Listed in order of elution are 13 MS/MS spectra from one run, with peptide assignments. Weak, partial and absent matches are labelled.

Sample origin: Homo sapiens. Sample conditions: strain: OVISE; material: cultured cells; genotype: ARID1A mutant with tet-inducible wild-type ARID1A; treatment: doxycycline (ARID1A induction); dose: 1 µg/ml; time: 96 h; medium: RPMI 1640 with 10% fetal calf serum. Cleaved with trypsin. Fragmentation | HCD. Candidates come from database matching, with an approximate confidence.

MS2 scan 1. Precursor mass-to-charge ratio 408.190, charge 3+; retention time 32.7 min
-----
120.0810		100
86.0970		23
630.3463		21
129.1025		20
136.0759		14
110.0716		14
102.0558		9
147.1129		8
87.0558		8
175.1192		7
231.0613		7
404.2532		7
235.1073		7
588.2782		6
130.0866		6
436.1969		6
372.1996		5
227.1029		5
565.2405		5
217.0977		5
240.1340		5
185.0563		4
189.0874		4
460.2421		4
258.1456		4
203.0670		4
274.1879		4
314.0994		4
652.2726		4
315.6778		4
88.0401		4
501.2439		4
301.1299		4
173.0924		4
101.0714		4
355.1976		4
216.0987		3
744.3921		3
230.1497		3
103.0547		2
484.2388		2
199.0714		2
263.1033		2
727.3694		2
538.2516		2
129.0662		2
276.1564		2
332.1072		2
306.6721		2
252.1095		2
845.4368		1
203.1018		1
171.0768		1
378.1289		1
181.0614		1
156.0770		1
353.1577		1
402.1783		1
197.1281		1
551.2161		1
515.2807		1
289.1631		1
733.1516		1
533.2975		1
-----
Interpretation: FDDTNPEKEK
Estimated confidence: 99%
Identified fragments:
mz,ion
87.0558,immonium N
88.0401,immonium D
102.0558,immonium E
120.0810,immonium F
129.1025,y1-H2O
130.0866,y1-NH3
147.1129,y1
203.0670,int. DD-CO
216.0987,int. TN
227.1029,int. PE
231.0613,int. DD
235.1073,a2
258.1456,y2-H2O
263.1033,b2
276.1564,y2
306.6721,y5-H2O²⁺
314.0994,int. DDT-H2O
315.6778,y5²⁺
332.1072,int. DDT
355.1976,int. PEK
378.1289,b3
404.2532,y3
484.2388,int. PEKE
515.2807,y4-H2O
533.2975,y4
538.2516,y9²⁺
630.3463,y5
727.3694,y6-NH3
744.3921,y6
845.4368,y7

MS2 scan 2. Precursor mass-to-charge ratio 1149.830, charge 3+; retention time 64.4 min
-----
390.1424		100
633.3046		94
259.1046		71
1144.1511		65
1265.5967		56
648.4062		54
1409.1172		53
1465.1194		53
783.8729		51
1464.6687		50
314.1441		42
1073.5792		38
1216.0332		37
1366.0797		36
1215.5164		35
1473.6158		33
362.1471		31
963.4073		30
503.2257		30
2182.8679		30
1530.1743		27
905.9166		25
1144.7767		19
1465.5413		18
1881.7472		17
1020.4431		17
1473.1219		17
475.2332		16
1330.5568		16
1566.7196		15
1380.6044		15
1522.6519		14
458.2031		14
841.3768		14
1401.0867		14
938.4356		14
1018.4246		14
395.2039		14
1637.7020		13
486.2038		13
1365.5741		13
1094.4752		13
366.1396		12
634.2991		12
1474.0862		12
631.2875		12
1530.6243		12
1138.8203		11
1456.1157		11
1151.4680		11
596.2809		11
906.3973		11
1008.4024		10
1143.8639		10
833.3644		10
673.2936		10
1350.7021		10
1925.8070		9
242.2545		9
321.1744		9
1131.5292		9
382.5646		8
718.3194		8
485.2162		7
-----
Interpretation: SGNMIQSANDKNFDDEDSVDGNRPSSASSTSSK
Estimated confidence: 99%
Identified fragments:
mz,ion
259.1046,b3
321.1744,y3
362.1471,a4
390.1424,b4
475.2332,a5
485.2162,b5-H2O
486.2038,b5-NH3
503.2257,b5
596.2809,y6
631.2875,b6
633.3046,y13²⁺
718.3194,b7
783.8729,y16²⁺
841.3768,y9
905.9166,y18²⁺
938.4356,y10
963.4073,y19²⁺
1018.4246,b10
1094.4752,y21²⁺
1144.1511,precursor-NH3³⁺
1151.4680,y22²⁺
1215.5164,y23²⁺
1265.5967,y13
1365.5741,y26²⁺
1366.0797,y26²⁺ iso1
1380.6044,y14
1409.1172,y27²⁺
1473.1219,y28²⁺
1473.6158,y28²⁺ iso1
1522.6519,b14
1566.7196,y16
1637.7020,b15
1881.7472,b17
1925.8070,y19
2182.8679,b20

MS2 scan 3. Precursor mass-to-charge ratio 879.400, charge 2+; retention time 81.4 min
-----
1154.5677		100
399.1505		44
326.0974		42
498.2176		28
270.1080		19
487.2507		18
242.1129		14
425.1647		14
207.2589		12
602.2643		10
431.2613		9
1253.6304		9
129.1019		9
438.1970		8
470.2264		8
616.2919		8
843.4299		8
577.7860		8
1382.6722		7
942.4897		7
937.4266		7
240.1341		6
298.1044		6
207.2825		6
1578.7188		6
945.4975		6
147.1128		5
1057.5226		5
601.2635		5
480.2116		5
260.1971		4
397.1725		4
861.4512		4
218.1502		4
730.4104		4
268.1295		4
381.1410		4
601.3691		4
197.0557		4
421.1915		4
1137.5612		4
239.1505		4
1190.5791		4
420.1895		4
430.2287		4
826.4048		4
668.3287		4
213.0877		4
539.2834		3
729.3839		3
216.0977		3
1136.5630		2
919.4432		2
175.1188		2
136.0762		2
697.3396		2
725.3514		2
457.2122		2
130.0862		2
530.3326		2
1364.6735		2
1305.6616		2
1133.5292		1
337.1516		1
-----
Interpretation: (+42.01)-M(+15.99)DAEVPDVNIEGPDAK
Estimated confidence: 99%
Identified fragments:
mz,ion
129.1019,y1-H2O
130.0862,y1-NH3
147.1128,y1
218.1502,y2
270.1080,int. GPD
399.1505,int. EGPD
430.2287,y4
470.2264,y5-NH3
487.2507,y5
539.2834,int. PDVNI
577.7860,y11²⁺
616.2919,y6
668.3287,int. PDVNIE
729.3839,y7
826.4048,y8-NH3
843.4299,y8
942.4897,y9
1057.5226,y10
1136.5630,y11-H2O
1154.5677,y11
1253.6304,y12
1364.6735,y13-H2O
1382.6722,y13

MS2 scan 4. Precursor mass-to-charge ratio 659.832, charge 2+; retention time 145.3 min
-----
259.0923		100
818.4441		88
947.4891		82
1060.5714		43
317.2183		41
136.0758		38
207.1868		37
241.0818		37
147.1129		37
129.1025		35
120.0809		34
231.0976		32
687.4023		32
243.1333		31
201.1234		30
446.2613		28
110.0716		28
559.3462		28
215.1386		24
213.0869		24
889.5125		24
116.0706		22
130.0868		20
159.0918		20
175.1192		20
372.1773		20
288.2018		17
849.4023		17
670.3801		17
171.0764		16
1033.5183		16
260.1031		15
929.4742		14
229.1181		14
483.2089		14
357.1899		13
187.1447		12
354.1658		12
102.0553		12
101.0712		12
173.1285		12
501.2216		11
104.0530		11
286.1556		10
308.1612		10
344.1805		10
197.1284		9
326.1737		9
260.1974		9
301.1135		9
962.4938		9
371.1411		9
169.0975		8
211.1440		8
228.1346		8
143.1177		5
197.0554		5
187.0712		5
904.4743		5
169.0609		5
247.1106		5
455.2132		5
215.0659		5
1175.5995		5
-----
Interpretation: (+42.01)-TDLEMQIEGLK
Estimated confidence: 99%
Identified fragments:
mz,ion
101.0712,immonium Q
102.0553,immonium E
104.0530,immonium M
116.0706,a1
129.1025,y1-H2O
130.0868,y1-NH3
147.1129,y1
169.0609,int. EG-H2O
187.0712,int. EG
201.1234,int. DL-CO
215.1386,int. LE-CO
229.1181,int. DL
231.0976,a2
241.0818,b2-H2O
243.1333,int. LE
259.0923,b2
260.1974,y2
317.2183,y3
344.1805,a3
354.1658,b3-H2O
372.1773,b3
446.2613,y4
483.2089,b4-H2O
501.2216,b4
559.3462,y5
670.3801,y6-NH3
687.4023,y6
818.4441,y7
929.4742,y8-H2O
947.4891,y8
1060.5714,y9
1175.5995,y10

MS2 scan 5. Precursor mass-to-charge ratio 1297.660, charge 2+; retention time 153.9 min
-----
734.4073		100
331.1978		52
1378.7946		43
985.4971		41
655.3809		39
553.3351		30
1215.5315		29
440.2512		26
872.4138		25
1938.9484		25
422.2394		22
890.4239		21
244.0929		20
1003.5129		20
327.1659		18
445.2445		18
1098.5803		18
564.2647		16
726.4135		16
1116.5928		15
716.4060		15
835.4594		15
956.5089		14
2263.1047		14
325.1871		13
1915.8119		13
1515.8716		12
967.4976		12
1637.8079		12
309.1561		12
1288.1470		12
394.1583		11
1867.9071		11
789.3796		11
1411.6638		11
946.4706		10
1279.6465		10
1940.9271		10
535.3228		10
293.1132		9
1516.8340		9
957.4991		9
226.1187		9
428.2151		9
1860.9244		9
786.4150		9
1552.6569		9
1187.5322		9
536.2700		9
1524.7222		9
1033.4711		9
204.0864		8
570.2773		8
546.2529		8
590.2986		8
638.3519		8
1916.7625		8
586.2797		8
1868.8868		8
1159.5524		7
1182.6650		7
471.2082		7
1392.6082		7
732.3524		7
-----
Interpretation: DQLQTFSEEHPVLLTEAPLNPSK via the M+1 peak
Estimated confidence: 90%
Identified fragments:
mz,ion
244.0929,b2
325.1871,int. PLN
331.1978,y3
422.2394,int. PLNP
428.2151,y4-NH3
445.2445,y4
586.2797,b5
638.3519,y6-NH3
655.3809,y6
726.4135,y7
956.5089,y9
1182.6650,y11
1187.5322,a10
1215.5315,b10
1288.1470,precursor-H2O²⁺
1378.7946,y13
1411.6638,b12
1515.8716,y14
1524.7222,b13
1637.8079,b14
1867.9071,b16
1938.9484,b17
2263.1047,b20

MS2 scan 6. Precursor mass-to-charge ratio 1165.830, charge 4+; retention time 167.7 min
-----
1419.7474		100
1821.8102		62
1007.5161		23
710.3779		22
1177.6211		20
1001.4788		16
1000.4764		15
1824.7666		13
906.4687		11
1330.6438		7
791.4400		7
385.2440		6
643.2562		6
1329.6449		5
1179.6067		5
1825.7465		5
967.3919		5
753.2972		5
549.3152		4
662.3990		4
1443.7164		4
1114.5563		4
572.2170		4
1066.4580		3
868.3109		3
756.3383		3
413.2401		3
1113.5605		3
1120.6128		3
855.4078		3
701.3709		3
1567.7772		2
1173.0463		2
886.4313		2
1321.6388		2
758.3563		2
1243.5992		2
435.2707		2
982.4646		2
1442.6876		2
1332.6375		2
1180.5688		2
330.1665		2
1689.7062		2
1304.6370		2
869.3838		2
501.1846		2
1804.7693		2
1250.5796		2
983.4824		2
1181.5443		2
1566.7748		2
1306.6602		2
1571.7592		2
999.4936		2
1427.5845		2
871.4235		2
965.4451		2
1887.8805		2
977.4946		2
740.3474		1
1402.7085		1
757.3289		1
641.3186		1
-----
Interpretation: TEMENEFVLIKKDVDEAYMNKVELESRLEGLTDEINFLR
Estimated confidence: 90%
Identified fragments:
mz,ion
330.1665,int. LES
413.2401,int. LEGL
435.2707,y3
549.3152,y4
662.3990,y5
701.3709,y12-H2O²⁺
710.3779,y12²⁺
791.4400,y6
906.4687,y7
1007.5161,y8
1177.6211,y10
1306.6602,y11
1419.7474,y12

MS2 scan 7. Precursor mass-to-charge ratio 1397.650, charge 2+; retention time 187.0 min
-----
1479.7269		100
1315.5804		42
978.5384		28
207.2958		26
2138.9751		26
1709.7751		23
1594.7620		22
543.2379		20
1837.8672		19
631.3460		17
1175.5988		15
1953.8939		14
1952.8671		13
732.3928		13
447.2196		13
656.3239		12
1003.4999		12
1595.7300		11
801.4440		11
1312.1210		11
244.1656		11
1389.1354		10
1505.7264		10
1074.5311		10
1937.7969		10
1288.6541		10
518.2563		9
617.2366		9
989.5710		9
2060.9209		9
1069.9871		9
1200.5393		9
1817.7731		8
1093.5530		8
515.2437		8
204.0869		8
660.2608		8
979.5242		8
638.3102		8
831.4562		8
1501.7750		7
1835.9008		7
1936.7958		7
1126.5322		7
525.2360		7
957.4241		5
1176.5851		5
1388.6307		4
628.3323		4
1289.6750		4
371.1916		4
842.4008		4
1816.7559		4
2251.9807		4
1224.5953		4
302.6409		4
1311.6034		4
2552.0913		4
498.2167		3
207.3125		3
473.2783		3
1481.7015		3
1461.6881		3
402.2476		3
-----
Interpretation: GDGAELIWDKDDPSAMDFVTSAANLR
Estimated confidence: 99%
Identified fragments:
mz,ion
371.1916,int. GAEL
402.2476,y3
473.2783,y4
515.2437,a6
525.2360,b6-H2O
543.2379,b6
631.3460,y6
638.3102,b7-H2O
656.3239,b7
732.3928,y7
831.4562,y8
842.4008,b8
957.4241,b9
978.5384,y9
1069.9871,y19²⁺
1093.5530,y10
1126.5322,y20²⁺
1200.5393,b11
1224.5953,y11
1311.6034,y24²⁺
1315.5804,b12
1388.6307,precursor-H2O²⁺
1389.1354,precursor-NH3²⁺
1461.6881,y14-H2O
1479.7269,y14
1594.7620,y15
1709.7751,y16
1816.7559,b17
1817.7731,b17 iso1
1837.8672,y17
1952.8671,y18
2138.9751,y19

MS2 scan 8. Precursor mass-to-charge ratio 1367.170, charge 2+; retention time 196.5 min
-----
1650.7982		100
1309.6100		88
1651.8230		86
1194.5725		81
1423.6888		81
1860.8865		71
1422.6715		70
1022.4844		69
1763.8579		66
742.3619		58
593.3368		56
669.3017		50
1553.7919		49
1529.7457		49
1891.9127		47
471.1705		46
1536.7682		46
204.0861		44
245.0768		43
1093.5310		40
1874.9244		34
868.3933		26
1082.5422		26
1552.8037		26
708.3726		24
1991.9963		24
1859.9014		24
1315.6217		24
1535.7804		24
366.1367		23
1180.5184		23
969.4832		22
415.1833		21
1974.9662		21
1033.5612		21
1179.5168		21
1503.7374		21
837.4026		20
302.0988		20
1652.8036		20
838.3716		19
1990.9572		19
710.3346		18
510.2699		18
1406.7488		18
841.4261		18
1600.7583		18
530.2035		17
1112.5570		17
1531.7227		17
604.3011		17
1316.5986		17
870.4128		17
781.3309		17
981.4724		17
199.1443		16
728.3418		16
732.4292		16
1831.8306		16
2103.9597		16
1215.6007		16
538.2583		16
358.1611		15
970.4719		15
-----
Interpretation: VVLDGEEVQ(+0.98)IDILDTAGQEDYAAIR
Estimated confidence: 50%
Not ruled out: VVLDGEEVQIDILDTAGQEDYAAIR via the M+1 peak, 50%
The extra dalton could be deamidation or an isotope peak.
Identified fragments (first sequence):
mz,ion
199.1443,b2
302.0988,int. DGE
358.1611,int. EEV
415.1833,int. LDGE
593.3368,y5
708.3726,y6
742.3619,b7
837.4026,y7
841.4261,b8
970.4719,b9
1022.4844,y9
1093.5310,y10
1194.5725,y11
1309.6100,y12
1406.7488,b13-H2O
1422.6715,y13
1535.7804,y14
1650.7982,y15
1763.8579,y16
1874.9244,y17-H2O
1974.9662,y18-NH3
1991.9963,y18

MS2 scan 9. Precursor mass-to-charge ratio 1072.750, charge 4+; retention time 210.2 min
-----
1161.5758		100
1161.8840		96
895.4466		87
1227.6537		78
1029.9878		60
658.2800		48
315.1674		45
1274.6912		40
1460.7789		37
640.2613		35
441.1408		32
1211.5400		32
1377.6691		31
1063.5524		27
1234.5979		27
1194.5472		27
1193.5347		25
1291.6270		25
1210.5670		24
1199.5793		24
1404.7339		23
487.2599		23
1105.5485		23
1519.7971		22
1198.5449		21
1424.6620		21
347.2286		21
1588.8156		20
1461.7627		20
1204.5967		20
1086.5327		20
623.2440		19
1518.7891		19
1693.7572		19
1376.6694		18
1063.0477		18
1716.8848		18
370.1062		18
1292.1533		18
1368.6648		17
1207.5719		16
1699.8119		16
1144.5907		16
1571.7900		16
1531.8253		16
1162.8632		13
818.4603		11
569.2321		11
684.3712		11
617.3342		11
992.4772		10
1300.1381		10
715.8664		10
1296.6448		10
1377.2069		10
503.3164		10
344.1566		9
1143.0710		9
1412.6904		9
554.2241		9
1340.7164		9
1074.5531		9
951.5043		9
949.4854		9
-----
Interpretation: (+43.01)-SNTGGQAFPQC(+57.02)VFDHWQILPGDPFDNSSRPSQVVAETR
Estimated confidence: 90%
Identified fragments:
mz,ion
344.1566,int. TGGQ
715.8664,y13²⁺
895.4466,y16²⁺
1029.9878,y19²⁺
1086.5327,y20²⁺
1143.0710,y21²⁺
1162.8632,b31³⁺
1210.5670,y31³⁺
1291.6270,y23-NH3²⁺
1300.1381,y23²⁺
1368.6648,y24²⁺

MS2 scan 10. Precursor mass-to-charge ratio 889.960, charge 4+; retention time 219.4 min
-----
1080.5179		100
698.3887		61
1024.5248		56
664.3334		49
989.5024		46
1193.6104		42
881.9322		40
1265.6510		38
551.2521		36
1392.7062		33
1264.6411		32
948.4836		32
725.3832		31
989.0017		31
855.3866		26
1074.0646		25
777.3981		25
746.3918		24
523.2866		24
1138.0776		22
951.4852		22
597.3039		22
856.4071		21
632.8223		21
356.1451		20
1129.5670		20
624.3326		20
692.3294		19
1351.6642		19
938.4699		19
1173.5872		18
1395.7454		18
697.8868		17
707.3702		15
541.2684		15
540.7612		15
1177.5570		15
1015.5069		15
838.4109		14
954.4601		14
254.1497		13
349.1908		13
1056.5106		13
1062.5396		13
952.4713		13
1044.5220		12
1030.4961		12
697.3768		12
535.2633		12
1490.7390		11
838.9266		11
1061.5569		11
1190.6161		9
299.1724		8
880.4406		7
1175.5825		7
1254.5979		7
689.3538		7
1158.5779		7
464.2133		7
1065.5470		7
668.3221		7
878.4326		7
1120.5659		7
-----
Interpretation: Q(+0.98)SKPVTTPEEIAQVATISANGDKEIGNIISDAMK
Estimated confidence: 85%
Not ruled out: QSKPVTTPEEIAQVATISANGDKEIGNIISDAMK via the M+1 peak, 10%
The extra dalton could be deamidation or an isotope peak.
Identified fragments (first sequence):
mz,ion
299.1724,int. AQV
349.1908,y3
356.1451,int. PEE
464.2133,y4
523.2866,b5-H2O
540.7612,b10-H2O²⁺
551.2521,y5
597.3039,b11-H2O²⁺
624.3326,b6-H2O
632.8223,b12-H2O²⁺
664.3334,y6
668.3221,int. PEEIAQ
725.3832,b7-H2O
746.3918,b14-H2O²⁺
838.4109,y16²⁺
881.9322,y17²⁺
938.4699,y18²⁺
948.4836,y9
951.4852,b9-H2O
952.4713,b9-NH3
989.0017,y19²⁺
989.5024,y19²⁺ iso1
1015.5069,y20-H2O²⁺
1024.5248,y20²⁺
1044.5220,y10-NH3
1061.5569,y10
1062.5396,b21²⁺
1065.5470,y21-NH3²⁺
1074.0646,y21²⁺
1080.5179,b10-H2O
1129.5670,y22-NH3²⁺
1138.0776,y22²⁺
1173.5872,y23²⁺
1175.5825,b23-NH3²⁺
1190.6161,y11
1193.6104,b11-H2O
1264.6411,b12-H2O
1265.6510,b12-NH3
1392.7062,b13-H2O
1490.7390,y14

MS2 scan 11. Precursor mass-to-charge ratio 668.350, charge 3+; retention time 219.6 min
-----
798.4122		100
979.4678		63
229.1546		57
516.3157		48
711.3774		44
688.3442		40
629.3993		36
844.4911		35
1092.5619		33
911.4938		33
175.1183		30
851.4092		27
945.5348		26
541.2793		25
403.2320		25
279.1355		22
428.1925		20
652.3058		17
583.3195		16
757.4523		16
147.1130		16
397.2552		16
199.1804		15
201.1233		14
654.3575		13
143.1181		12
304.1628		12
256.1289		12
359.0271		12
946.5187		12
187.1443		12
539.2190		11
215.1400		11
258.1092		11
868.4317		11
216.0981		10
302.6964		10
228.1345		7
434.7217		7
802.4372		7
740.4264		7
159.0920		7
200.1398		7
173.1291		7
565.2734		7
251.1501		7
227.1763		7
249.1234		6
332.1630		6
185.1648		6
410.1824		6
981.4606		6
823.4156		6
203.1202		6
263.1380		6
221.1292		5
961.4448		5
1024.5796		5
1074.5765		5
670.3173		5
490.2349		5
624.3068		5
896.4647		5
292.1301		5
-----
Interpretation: (+42.01)-TFHIFYQLLSGAGEHLK
Estimated confidence: 99%
Identified fragments:
mz,ion
147.1130,y1
173.1291,int. LS-CO
199.1804,int. LL-CO
201.1233,int. LS
216.0981,int. SGA
227.1763,int. LL
251.1501,int. HI
258.1092,int. AGE
263.1380,a2
292.1301,int. YQ
397.2552,y3
410.1824,b3-H2O
428.1925,b3
490.2349,b7²⁺
541.2793,b4
583.3195,y5
654.3575,y6
688.3442,b5
711.3774,y7
798.4122,y8
823.4156,a6
851.4092,b6
911.4938,y9
979.4678,b7
1024.5796,y10
1092.5619,b8

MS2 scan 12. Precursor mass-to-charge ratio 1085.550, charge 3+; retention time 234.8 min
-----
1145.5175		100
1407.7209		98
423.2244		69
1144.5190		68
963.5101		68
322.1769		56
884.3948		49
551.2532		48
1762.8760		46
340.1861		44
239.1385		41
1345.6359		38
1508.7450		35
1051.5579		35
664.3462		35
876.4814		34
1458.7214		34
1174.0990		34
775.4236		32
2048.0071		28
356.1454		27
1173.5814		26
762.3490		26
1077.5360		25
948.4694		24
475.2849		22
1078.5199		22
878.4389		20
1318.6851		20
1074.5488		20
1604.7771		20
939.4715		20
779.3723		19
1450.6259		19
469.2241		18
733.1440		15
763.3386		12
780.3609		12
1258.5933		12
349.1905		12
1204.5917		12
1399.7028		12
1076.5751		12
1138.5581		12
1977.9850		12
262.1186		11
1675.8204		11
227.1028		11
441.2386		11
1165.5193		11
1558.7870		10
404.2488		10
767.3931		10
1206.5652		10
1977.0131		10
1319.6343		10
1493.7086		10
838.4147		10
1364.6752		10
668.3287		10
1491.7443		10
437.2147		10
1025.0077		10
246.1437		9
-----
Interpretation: (+42.01)-PVTTPEEIAQVATISANGDKEIGNIISDAMK
Estimated confidence: 90%
Identified fragments:
mz,ion
227.1028,int. PE
239.1385,b2
322.1769,b3-H2O
340.1861,b3
349.1905,y3
356.1454,int. PEE
423.2244,b4-H2O
441.2386,b4
551.2532,y5
664.3462,y6
838.4147,y16²⁺
948.4694,y9
1173.5814,y23²⁺
1174.0990,b23-NH3²⁺
1318.6851,y12
1407.7209,y27²⁺
1508.7450,y29²⁺
1604.7771,y15
1675.8204,y16
1762.8760,y17
1977.0131,y19
2048.0071,y20

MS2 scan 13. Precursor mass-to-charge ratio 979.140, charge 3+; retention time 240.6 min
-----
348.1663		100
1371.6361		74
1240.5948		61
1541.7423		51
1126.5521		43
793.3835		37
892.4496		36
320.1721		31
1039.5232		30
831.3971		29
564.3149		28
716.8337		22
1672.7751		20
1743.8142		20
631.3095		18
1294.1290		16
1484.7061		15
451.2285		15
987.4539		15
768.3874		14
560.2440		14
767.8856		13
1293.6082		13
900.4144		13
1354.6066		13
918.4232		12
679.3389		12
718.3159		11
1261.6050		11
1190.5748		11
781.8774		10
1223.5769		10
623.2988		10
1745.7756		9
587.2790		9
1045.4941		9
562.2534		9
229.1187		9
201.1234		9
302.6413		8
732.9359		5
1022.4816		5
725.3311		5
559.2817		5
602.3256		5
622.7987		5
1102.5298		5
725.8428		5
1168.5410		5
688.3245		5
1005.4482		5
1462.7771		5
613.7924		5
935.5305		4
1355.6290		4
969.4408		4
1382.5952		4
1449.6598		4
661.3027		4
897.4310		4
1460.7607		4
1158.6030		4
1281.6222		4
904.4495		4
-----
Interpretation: QVHPDTGISSK(+42.01)AMGIMNSFVNDIFER
Estimated confidence: 99%
Identified fragments:
mz,ion
201.1234,int. IS
229.1187,int. DI
348.1663,b3-NH3
451.2285,y3
560.2440,b5-NH3
564.3149,y4
679.3389,y5
718.3159,b7-NH3
793.3835,y6
831.3971,b8-NH3
892.4496,y7
918.4232,b9-NH3
1022.4816,b10
1039.5232,y8
1126.5521,y9
1223.5769,y10-NH3
1240.5948,y10
1354.6066,y11-NH3
1371.6361,y11
1484.7061,y12
1541.7423,y13
1672.7751,y14
1743.8142,y15